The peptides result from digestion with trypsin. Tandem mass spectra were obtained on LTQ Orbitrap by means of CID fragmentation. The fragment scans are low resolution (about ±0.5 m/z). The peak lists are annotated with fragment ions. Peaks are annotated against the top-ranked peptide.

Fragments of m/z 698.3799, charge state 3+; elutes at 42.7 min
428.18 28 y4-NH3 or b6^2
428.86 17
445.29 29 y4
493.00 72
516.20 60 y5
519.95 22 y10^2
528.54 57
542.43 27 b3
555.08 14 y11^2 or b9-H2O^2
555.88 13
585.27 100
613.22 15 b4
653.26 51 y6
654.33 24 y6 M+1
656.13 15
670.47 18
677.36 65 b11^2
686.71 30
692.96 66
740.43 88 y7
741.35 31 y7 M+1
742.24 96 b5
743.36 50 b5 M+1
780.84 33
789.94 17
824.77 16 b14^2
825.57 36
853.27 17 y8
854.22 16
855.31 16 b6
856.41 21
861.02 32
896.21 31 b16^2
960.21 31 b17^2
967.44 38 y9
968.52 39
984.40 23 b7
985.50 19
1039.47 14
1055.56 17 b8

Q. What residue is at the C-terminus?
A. The residue is arginine (R).

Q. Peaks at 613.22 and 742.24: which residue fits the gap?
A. Taking the difference yields 129.02, in agreement with glutamate (E), residue mass 129.04.

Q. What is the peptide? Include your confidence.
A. [TMT6plex]-QLAAELEAANLSHAAAQR
How sure: near certain, 99%

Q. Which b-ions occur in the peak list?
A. b3, b4, b5, b6, b7, b8, b11, b14, b16 and b17.

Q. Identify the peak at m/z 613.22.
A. The ion b4 accounts for m/z 613.22: the first 4 residues (QLAA), charge 1+.

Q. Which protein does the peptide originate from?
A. Homeobox protein HMX3 (HMX3, A6NHT5), residues 285 to 302.

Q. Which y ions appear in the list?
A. y4, y5, y6, y7, y8, y9 and y10.